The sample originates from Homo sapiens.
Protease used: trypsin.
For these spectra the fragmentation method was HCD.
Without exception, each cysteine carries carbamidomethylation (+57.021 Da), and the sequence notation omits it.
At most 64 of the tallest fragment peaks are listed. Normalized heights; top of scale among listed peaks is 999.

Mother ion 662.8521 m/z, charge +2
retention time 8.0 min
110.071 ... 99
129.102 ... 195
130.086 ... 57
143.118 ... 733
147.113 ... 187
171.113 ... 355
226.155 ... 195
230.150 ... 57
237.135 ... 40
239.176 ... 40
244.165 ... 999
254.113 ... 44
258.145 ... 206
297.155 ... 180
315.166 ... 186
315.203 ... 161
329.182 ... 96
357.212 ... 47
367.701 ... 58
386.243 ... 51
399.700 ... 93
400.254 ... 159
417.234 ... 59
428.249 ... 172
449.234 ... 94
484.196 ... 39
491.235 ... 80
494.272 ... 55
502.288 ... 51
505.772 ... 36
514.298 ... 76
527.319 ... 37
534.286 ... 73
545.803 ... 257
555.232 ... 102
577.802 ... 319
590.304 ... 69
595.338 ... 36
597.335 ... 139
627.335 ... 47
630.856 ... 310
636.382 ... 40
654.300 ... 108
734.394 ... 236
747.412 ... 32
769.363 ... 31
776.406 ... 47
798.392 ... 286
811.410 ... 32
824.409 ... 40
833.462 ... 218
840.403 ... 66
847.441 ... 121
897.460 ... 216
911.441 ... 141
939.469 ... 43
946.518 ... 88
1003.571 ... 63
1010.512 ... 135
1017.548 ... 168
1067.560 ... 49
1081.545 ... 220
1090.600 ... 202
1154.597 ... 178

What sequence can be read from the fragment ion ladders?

The precursor at m/z 662.8521, charge 2+, has a neutral mass of 1323.690 Da.

From a start of water plus a proton (19.018), the y ions read from the C-terminal end:
y1 147.113: +128.095 = K
y2 244.165: +97.052 = P
y3 315.203: +71.038 = A
y4 386.243: +71.040 = A
y5 514.298: +128.055 = Q
y7 798.392: +284.094 = maybe H + M(+15.99); order not shown
y8 897.460: +99.068 = V
y10 1067.560: +170.100 = maybe A + V, or G + L/I; order not shown
y11 1154.597: +87.037 = S
From the last y ion to the intact peptide (MH+): 170.10 = maybe A + V, or G + L/I; order not shown

b ladder from the N-terminus, baseline proton = 1.007:
b2 171.113: +170.106 = maybe A + V, or G + L/I; order not shown
b3 258.145: +87.032 = S
b4 315.166: +57.021 = G
b5 428.249: +113.083 = L/I
b6 527.319: +99.070 = V
b8 811.410: +284.091 = maybe H + M(+15.99); order not shown
b9 939.469: +128.059 = Q
b10 1010.512: +71.043 = A
b11 1081.545: +71.033 = A
From the last b ion up to MH+ less water: 225.14 = maybe K + P; order not shown

Reading, N- to C-terminus: [170.106]SGLV[284.091]QAAPK (unresolved stretches are given as masses). Each L may be isoleucine.

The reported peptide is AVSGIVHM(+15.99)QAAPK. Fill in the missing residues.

Gap 170.106 -> AV (170.106)
Gap 284.091 -> HM(+15.99) (284.094)
Calculated mass 1323.697 Da; observed 1323.690 Da.

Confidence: very likely, 90%
Peak identities:
  110.07 imm H
  129.10 y1-H2O
  130.09 y1-NH3
  143.12 a2
  147.11 y1
  171.11 b2
  226.16 y2-H2O
  230.15 a3
  237.14 internal VH
  244.17 y2
  258.15 b3
  297.16 b4-H2O
  315.17 b4
  315.20 y3
  357.21 internal VSGI
  367.70 y7-CH4SO 2+
  386.24 y4
  399.70 y7 2+
  400.25 a5
  417.23 y8-CH4SO 2+
  428.25 b5
  449.23 y8 2+
  484.20 internal HM(+15.99)QA
  502.29 y10-CH4SO 2+
  505.77 y9 2+
  514.30 y5
  527.32 b6
  534.29 y10 2+
  545.80 y11-CH4SO 2+
  577.80 y11 2+
  595.34 y12-CH4SO 2+
  597.34 y6-CH4SO
  627.34 y12 2+
  630.86 precursor-CH4SO 2+
  734.39 y7-CH4SO
  747.41 b8-CH4SO
  798.39 y7
  811.41 b8
  833.46 y8-CH4SO
  897.46 y8
  939.47 b9
  1003.57 y10-CH4SO
  1010.51 b10
  1017.55 b11-CH4SO
  1067.56 y10
  1081.55 b11
  1090.60 y11-CH4SO
  1154.60 y11